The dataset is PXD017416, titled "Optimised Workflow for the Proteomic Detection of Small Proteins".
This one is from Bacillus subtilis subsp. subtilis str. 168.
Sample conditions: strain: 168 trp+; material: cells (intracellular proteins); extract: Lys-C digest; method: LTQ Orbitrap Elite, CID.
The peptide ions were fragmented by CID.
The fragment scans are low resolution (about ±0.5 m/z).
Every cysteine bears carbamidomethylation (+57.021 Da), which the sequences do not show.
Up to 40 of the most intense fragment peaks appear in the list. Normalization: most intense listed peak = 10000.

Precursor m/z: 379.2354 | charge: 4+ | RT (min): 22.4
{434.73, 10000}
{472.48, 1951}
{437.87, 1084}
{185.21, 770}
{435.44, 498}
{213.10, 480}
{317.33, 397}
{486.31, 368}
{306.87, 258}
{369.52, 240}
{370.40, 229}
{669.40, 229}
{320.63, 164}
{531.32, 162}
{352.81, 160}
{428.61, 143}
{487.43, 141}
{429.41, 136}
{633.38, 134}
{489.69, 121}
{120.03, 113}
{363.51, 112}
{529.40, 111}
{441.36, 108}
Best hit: VIARTVLGAFGGKPK, 0.99
Mods: none | Mass error: -1.0 ppm | Bonds covered: 5 of 14 | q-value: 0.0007 | Protein match: Immunity protein YqcF (yqcF, P45941) | Protein positions: 9-23 | Species: Bacillus subtilis | Precursor neutral mass: 1512.912 Da | Order not shown by the fragments: A3-V6, L7-A9, G11-K15
Explained peaks: y13^3 434.73 | y14^3 472.48 | y9^2 437.87 | a2 185.21 | b2 213.10 | y6^2 317.33 | y5 486.31 | y5 isotope 487.43